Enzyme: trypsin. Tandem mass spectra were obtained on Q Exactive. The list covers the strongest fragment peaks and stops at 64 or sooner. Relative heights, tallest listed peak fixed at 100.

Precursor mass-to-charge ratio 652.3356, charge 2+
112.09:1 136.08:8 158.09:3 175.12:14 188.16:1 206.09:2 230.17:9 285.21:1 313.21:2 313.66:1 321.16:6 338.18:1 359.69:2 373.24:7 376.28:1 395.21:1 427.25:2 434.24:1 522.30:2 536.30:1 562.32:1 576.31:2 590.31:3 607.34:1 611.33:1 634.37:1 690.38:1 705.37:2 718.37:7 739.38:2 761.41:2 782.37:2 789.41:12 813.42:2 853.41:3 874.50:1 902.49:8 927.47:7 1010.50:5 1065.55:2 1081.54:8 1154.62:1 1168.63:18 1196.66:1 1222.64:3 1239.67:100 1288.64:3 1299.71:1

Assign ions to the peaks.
{"175.12": "y1 +R", "338.18": "y2 +Y", "522.30": "y4 +AL", "813.42": "y6 +YQ", "927.47": "y7 +N", "782.37": "b4", "853.41": "b5 +A", "158.09": "y1-NH3", "321.16": "y2-NH3", "434.24": "y3-NH3", "427.25": "b2-CH4SO", "590.31": "b3-CH4SO", "718.37": "b4-CH4SO", "789.41": "b5-CH4SO", "902.49": "b6-CH4SO", "1065.55": "b7-CH4SO", "112.09": "Imm-R-NH3", "136.08": "Imm-Y", "230.17": "intact tag"}

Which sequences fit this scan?
(+229.16)-M(+15.99)NYQALYR - 0.99

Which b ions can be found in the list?
b4 and b5.

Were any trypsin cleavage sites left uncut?
Zero missed sites.

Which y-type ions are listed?
y1, y2, y4, y6 and y7.